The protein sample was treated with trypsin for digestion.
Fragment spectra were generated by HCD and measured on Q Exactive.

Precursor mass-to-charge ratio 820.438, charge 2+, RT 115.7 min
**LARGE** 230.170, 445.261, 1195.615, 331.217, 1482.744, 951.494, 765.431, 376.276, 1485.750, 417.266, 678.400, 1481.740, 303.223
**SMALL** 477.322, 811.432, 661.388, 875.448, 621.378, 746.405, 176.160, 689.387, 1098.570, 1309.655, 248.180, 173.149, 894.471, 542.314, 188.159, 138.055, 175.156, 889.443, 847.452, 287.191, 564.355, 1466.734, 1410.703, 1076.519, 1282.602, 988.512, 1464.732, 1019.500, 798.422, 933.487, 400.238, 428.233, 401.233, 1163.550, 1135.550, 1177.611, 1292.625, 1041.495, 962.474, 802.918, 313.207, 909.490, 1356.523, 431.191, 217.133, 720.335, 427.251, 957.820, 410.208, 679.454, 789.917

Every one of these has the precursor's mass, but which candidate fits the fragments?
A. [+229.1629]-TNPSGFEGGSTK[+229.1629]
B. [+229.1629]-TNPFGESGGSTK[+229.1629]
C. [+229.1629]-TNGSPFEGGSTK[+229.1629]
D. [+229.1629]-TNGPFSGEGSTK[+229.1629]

[+229.1629]-TNPFGESGGSTK[+229.1629] (B). Counting the matched b and y ions gives 15 for A, 21 for B, 13 for C and 13 for D.

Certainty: firm
Peak labels: {"cleaved tag": 230.17, "b2": 445.26, "y10": 1195.62, "b1": 331.22, "y8": 951.49, "y6": 765.43, "y1": 376.28, "a2": 417.27, "y5": 678.40, "a1": 303.22, "y2": 477.32, "p-H2O 2+": 811.43, "a4": 661.39, "b6": 875.45, "y4": 621.38, "b5": 746.41, "b4": 689.39, "y9": 1098.57, "y11": 1309.66, "y7": 894.47, "b3": 542.31, "a6": 847.45, "y3": 564.36, "b9": 1076.52, "b8": 1019.50, "y8-H2O": 933.49, "b2-NH3": 428.23, "b10": 1163.55, "a10": 1135.55, "y10-H2O": 1177.61, "y11-NH3": 1292.63, "b7": 962.47, "internal PFGE": 431.19, "b2-H2O": 427.25}